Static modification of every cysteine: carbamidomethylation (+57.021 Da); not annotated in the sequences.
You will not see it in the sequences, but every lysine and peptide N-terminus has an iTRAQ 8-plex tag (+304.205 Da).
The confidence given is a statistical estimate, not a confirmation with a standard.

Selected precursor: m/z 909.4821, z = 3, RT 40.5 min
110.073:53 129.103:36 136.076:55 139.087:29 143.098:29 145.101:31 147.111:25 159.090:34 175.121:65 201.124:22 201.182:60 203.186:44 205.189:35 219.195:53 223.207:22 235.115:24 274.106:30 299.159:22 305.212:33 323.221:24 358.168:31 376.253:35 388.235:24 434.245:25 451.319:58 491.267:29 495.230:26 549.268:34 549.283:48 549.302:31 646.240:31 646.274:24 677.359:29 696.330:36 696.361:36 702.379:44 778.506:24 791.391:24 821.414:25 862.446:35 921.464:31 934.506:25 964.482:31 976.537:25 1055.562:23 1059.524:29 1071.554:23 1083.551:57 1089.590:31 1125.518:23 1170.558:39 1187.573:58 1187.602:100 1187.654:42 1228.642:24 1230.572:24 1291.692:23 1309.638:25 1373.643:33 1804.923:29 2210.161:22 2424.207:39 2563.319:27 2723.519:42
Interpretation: EDFPQKWPDLLTEMVNR, 90%
Calculated mass: 2725.4359 Da
Precursor error: -4.2 ppm
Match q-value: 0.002
Protein: Exportin-2 (CSE1L, A0ABI7ZRW1)
Protein's organism: Felis catus
Neutral mass: 2725.424 Da
Assignments:
y10	1187.602
y1	175.121
b2	549.283
b3	696.361
y7	862.446
W immonium	159.090
tag ion	305.212
y15^2	1089.590
b5	921.464
y3	388.235

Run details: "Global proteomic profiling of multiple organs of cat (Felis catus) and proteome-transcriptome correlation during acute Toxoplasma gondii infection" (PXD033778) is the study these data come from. Source organism: Felis catus. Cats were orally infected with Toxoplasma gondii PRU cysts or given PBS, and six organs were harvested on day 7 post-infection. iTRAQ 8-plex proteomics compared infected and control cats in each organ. Experimental condition: time: 7 days post-infection. The protease here was trypsin. These spectra were measured on TripleTOF 5600.